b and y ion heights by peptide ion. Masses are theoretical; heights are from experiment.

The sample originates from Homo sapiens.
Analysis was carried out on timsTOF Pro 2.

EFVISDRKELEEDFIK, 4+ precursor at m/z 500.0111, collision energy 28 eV
	376.187 = 60.8% = b3
	407.265 = 56.0% = y3
	488.267 = 42.0% = b8++
	522.292 = 100.0% = y4
	651.335 = 49.7% = y5
	711.367 = 57.3% = y11++
	754.883 = 69.2% = y12++
	780.377 = 23.1% = y6
	795.886 = 61.5% = b13++
	811.425 = 69.2% = y13++
	860.959 = 67.1% = y14++
	893.461 = 37.1% = y7
	975.526 = 66.5% = b8

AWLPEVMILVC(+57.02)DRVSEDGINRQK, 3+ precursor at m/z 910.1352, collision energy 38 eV
	258.124 = 61.3% = b2
	597.303 = 71.2% = b5
	827.412 = 43.2% = b7
	1017.017 = 85.6% = y17++
	1066.551 = 32.4% = y18++
	1179.599 = 100.0% = y20++
	1236.141 = 94.6% = y21++

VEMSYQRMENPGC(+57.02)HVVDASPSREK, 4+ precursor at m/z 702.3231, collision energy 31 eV
	229.118 = 67.1% = b2
	360.159 = 39.9% = b3
	513.231 = 100.0% = b8++
	544.291 = 65.8% = y10++
	616.341 = 84.8% = y5
	634.774 = 69.0% = b10++
	703.373 = 82.9% = y6
	721.346 = 34.2% = y13++
	769.873 = 78.5% = y14++
	774.410 = 63.9% = y7
	826.894 = 63.9% = y15++
	860.355 = 93.7% = b14++
	889.437 = 22.2% = y8
	988.506 = 33.5% = y9
	1052.456 = 51.3% = b18++
	1154.497 = 89.9% = b9
	1224.633 = 41.8% = y11
	1268.540 = 36.1% = b10

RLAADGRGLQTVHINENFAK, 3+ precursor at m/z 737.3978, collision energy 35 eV
	365.218 = 39.3% = y3
	479.261 = 65.0% = y4
	527.294 = 65.7% = b5
	570.318 = 77.1% = b11++
	608.304 = 43.6% = y5
	619.852 = 80.0% = b12++
	740.416 = 37.1% = b7
	835.431 = 29.3% = y7
	842.450 = 76.4% = y15++
	866.466 = 84.3% = b16++
	923.488 = 90.7% = b17++
	997.022 = 56.4% = b18++
	1032.540 = 100.0% = b19++

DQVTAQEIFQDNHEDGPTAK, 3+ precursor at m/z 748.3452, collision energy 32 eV
	244.093 = 21.2% = b2
	343.161 = 21.2% = b3
	427.704 = 19.4% = y8++
	444.209 = 26.0% = b4
	473.272 = 18.4% = y5
	515.246 = 24.2% = b5
	542.239 = 36.4% = y10++
	588.299 = 13.6% = y6
	606.268 = 36.9% = y11++
	643.305 = 15.9% = b6
	679.802 = 34.4% = y12++
	717.341 = 27.5% = y7
	736.344 = 22.7% = y13++
	772.347 = 29.3% = b7
	800.866 = 29.0% = y14++
	854.400 = 22.2% = y8
	864.895 = 50.8% = y15++
	885.431 = 25.2% = b8
	900.413 = 53.0% = y16++
	950.937 = 100.0% = y17++
	968.443 = 21.2% = y9
	1000.471 = 87.6% = y18++
	1032.500 = 21.5% = b9
	1083.470 = 30.3% = y10
	1211.529 = 11.4% = y11
	1358.597 = 5.6% = y12

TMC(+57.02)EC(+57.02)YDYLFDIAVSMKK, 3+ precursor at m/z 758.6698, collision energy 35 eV
	393.126 = 60.5% = b3
	446.252 = 45.3% = y8++
	493.280 = 41.3% = y4
	522.169 = 35.0% = b4
	576.328 = 61.0% = y10++
	592.349 = 36.8% = y5
	663.386 = 52.0% = y6
	682.199 = 17.5% = b5
	715.373 = 52.5% = y12++
	776.470 = 25.1% = y7
	876.920 = 46.6% = y14++
	891.497 = 19.3% = y8
	941.442 = 48.4% = y15++
	960.290 = 28.2% = b7
	1021.457 = 100.0% = y16++
	1038.565 = 9.4% = y9
	1123.353 = 34.1% = b8
	1151.649 = 25.6% = y10
	1236.437 = 33.6% = b9
	1429.740 = 47.1% = y12
	1498.532 = 36.3% = b11

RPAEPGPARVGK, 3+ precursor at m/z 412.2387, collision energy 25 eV
	314.200 = 89.1% = y6++
	325.198 = 47.8% = b3
	391.238 = 92.9% = y8++
	454.241 = 85.3% = b4
	459.304 = 35.3% = y4
	466.757 = 54.9% = b9++
	516.291 = 48.9% = b10++
	530.341 = 60.3% = y5
	544.802 = 84.2% = b11++
	551.294 = 91.3% = b5
	608.315 = 47.3% = b6
	627.394 = 100.0% = y6
	684.415 = 64.1% = y7
	776.405 = 53.3% = b8
	781.468 = 58.7% = y8

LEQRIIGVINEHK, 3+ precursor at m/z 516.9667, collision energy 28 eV
	264.150 = 1.8% = b4++
	284.172 = 36.7% = y2
	320.674 = 20.7% = y5++
	320.692 = 19.2% = b5++
	371.193 = 12.4% = b3
	398.719 = 25.5% = y7++
	405.745 = 14.8% = b7++
	413.214 = 17.3% = y3
	527.257 = 32.5% = y4
	527.294 = 27.3% = b4
	589.854 = 18.3% = y10++
	633.364 = 15.7% = b11++
	640.341 = 45.0% = y5
	640.378 = 42.8% = b5
	653.883 = 100.0% = y11++
	718.404 = 31.0% = y12++
	739.410 = 19.6% = y6
	753.462 = 10.7% = b6
	796.431 = 52.9% = y7
	810.483 = 33.0% = b7
	909.515 = 3.9% = y8
	909.552 = 36.0% = b8
	1136.679 = 20.5% = b10
	1265.721 = 6.1% = b11

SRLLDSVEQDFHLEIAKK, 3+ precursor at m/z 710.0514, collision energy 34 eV
	275.208 = 62.2% = y2
	419.761 = 52.8% = y7++
	459.329 = 13.0% = y4
	493.295 = 52.3% = y8++
	585.336 = 32.1% = b5
	588.372 = 25.9% = y5
	672.367 = 47.1% = b6
	701.456 = 40.9% = y6
	714.349 = 11.9% = b12++
	770.891 = 100.0% = b13++
	835.413 = 44.0% = b14++
	900.479 = 19.7% = b8
	927.473 = 32.6% = b16++
	991.521 = 58.0% = b17++
	1028.537 = 30.1% = b9
	1143.564 = 33.7% = b10
	1290.632 = 45.1% = b11